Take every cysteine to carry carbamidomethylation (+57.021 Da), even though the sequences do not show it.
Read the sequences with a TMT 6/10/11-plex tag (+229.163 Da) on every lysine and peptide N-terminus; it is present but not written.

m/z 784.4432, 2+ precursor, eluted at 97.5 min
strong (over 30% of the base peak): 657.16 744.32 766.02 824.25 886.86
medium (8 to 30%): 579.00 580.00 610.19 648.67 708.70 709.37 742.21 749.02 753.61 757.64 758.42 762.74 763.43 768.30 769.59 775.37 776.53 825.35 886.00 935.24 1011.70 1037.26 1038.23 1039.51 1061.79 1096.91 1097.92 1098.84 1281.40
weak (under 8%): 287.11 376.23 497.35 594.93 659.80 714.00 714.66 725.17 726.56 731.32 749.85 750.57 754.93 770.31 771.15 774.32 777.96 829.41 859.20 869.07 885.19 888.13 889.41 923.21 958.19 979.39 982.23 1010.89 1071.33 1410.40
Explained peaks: 744.32 = y7, 859.20 = y8, 958.19 = y9, 1071.33 = y10, 1281.40 = y12, 287.11 = b1, 497.35 = b3, 610.19 = b4, 709.37 = b5, 824.25 = b6, 1039.51 = b9, 775.37 = precursor-H2O++, 825.35 = b6 13C
Leading candidate: GPILVDTGGPWAR (prob. 99%)
Mods: only the fixed ones; Calculated monoisotopic mass: 1566.8721 Da; Mass error: -0.2 ppm; Bonds covered: 6 of 12; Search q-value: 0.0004; Measured neutral mass: 1566.872 Da

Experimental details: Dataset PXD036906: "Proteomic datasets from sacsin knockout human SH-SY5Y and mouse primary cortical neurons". Source species: Mus musculus. Digest: trypsin. Fragment ions were generated by CID. Fragment tolerance: 0.5 m/z.